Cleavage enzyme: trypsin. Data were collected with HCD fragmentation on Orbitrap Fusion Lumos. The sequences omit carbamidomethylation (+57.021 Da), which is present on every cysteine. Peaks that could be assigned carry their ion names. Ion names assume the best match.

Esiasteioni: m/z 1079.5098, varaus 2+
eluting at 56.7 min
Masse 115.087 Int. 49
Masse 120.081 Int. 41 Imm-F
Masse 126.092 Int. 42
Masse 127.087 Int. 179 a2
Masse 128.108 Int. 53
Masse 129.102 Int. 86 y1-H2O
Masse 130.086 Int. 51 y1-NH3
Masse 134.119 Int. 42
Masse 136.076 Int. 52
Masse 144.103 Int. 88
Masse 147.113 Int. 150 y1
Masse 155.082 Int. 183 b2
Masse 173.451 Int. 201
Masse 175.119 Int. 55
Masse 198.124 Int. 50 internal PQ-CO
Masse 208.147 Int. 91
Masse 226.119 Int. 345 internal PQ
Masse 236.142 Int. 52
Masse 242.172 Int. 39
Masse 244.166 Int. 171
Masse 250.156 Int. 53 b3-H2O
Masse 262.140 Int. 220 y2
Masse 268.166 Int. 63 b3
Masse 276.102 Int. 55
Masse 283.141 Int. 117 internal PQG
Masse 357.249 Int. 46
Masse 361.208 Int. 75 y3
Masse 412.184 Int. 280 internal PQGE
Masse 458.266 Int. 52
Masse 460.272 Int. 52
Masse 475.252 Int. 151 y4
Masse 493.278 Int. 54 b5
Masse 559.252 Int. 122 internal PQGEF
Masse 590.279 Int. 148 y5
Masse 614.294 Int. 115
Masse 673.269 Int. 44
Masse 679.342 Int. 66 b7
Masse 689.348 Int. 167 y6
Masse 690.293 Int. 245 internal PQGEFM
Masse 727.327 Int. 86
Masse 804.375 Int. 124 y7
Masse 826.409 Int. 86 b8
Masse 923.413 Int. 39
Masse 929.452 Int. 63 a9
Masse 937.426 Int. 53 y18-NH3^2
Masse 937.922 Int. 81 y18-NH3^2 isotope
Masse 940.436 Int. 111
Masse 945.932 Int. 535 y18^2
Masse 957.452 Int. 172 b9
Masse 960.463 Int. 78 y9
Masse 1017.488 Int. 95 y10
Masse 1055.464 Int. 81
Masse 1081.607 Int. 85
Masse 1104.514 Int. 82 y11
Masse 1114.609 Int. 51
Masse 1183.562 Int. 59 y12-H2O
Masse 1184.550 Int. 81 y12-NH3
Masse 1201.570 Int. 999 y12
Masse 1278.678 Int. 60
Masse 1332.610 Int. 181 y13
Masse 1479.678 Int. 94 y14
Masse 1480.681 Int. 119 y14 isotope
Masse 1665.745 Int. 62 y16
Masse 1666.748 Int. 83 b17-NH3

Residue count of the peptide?
Number of residues: 21.

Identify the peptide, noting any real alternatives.
GPLPQGEFMPSGGVDVDNVDK 99%

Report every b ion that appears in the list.
b2, b3, b5, b7, b8 and b9.